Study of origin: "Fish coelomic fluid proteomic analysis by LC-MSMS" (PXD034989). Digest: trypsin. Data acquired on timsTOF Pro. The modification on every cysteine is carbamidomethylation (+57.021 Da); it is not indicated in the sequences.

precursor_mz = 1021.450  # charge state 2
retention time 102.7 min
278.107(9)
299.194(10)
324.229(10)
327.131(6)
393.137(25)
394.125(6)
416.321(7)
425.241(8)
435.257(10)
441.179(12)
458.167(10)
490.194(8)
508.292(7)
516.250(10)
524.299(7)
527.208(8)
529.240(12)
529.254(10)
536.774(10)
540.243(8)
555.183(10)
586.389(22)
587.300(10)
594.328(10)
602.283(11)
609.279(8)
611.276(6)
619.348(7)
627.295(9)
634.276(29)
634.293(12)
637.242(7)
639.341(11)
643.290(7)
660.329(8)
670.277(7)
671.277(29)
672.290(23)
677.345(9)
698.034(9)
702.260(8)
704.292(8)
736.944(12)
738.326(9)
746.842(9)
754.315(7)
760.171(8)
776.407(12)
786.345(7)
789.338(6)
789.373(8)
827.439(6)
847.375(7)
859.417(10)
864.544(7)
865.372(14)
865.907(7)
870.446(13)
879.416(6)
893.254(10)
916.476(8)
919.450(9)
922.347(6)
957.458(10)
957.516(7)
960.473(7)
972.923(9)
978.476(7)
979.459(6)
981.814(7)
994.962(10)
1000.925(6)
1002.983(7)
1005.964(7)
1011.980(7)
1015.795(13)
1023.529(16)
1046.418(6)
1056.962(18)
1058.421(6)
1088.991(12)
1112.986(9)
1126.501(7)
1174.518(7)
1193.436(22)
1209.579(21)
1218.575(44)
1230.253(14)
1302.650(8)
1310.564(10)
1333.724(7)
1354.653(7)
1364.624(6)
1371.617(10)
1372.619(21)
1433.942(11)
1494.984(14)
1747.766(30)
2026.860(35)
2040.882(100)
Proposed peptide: MYYNVEYTIQETTCAR, probable, 90%
Modifications: only the fixed ones | Share of listed intensity explained: 11% | Protein: Antihemorrhagic factor cHLP-B-like (fetub, A0A8C9YDK9) | Location: 200-215 | Neutral mass: 2040.885 Da | Stretches of unproven order: M1-Y2, N4-V5, E6-T8, Q10-R16
Fragment annotation: b3 = 458.167, y4-NH3 = 490.194, b4-NH3 = 555.183, b5 = 671.277, y7-H2O = 847.375, y7 = 865.372, y8 = 978.476, b8-H2O = 1046.418, y11 = 1371.617, y14 = 1747.766